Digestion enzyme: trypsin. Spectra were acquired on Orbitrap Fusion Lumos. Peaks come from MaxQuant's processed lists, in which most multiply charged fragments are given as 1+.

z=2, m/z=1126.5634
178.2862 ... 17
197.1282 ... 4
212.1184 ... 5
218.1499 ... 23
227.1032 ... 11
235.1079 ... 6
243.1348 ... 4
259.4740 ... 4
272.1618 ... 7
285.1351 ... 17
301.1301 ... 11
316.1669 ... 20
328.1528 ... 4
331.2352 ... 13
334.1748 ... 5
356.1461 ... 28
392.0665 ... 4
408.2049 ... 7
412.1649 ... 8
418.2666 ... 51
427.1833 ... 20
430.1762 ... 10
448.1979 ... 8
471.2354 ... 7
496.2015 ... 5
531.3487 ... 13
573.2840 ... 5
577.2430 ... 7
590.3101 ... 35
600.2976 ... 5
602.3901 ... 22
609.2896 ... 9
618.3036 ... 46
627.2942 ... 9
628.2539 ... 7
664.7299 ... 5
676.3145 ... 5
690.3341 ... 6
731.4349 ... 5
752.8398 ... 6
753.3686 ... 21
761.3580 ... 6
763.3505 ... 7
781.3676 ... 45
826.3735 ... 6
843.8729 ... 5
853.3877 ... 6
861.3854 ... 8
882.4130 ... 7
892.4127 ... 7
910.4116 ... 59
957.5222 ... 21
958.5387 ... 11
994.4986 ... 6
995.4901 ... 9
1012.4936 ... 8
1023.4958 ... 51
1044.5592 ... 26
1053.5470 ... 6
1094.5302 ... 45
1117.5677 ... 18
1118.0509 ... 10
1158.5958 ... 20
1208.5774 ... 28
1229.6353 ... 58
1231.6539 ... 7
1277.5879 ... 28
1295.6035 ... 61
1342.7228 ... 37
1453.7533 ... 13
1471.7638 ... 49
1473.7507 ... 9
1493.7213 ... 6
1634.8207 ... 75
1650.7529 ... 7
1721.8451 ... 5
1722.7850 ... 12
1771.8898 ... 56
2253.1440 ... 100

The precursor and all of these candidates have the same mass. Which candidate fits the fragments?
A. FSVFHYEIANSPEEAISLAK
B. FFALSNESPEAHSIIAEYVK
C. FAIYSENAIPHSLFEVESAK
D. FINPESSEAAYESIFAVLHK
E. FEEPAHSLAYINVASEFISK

A: FSVFHYEIANSPEEAISLAK. b and y ions matched to peaks: 26 for A, 0 for B, 1 for C, 0 for D and 0 for E.

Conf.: very high
Explained peaks: y(2) 218.15, int. PE 227.10, b(2) 235.11, int. EI 243.13, int. AIS 272.16, int. FH 285.14, int. HY 301.13, b(3)-H2O 316.17, y(3) 331.24, b(3) 334.17, int. PEE 356.15, y(4) 418.27, int. PEEA 427.18, int. FHY 448.20, int. SVFH 471.24, y(5) 531.35, int. FHYE 577.24, a(5) 590.31, b(5)-H2O 600.30, y(6) 602.39, b(5) 618.30, y(7) 731.43, b(13)-NH3^2 752.84, a(6) 753.37, b(13)^2 761.36, b(6)-H2O 763.35, b(6) 781.37, b(15)^2 861.39, a(7) 882.41, b(7)-H2O 892.41, b(7) 910.41, y(9) 957.52, b(8) 1023.50, y(10) 1044.56, b(9) 1094.53, parent-H2O^2 1117.57, parent-NH3^2 1118.05, y(11) 1158.60, b(10) 1208.58, y(12) 1229.64, b(11)-H2O 1277.59, b(11) 1295.60, y(13) 1342.72, y(14)-H2O 1453.75, y(14) 1471.76, y(15) 1634.82, b(14) 1650.75, y(16) 1771.89